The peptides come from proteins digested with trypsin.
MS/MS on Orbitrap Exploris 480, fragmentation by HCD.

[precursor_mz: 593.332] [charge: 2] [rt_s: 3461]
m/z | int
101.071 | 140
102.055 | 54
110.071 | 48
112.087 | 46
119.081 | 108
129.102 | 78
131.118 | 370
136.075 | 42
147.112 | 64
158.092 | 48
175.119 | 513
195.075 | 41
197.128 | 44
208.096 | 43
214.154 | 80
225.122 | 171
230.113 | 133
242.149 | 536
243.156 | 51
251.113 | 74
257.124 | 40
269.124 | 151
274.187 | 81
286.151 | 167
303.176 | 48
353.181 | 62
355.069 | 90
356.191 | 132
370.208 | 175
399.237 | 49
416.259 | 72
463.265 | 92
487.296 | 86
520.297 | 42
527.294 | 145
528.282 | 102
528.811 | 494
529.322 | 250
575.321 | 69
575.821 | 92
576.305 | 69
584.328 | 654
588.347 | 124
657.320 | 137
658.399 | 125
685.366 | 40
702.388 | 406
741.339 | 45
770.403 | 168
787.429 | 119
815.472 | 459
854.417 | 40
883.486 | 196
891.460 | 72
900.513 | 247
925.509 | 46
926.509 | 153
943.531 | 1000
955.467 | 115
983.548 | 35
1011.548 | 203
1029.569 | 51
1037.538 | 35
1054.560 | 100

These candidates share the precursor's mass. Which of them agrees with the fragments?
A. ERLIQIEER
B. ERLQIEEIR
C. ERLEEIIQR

Option C: ERLEEIIQR.

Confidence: confident
Fragment assignments: 101.071 Q immonium, 102.055 a1, 112.087 R-NH3 immonium, 158.092 y1-NH3, 175.119 y1, 269.124 b2-NH3, 286.151 b2, 303.176 y2, 399.237 b3, 416.259 y3, 520.297 y8-NH3²⁺, 528.282 b4, 528.811 y8²⁺, 584.328 prec-H2O²⁺, 657.320 b5, 770.403 b6, 787.429 y6, 883.486 b7, 900.513 y7, 983.548 a8, 1011.548 b8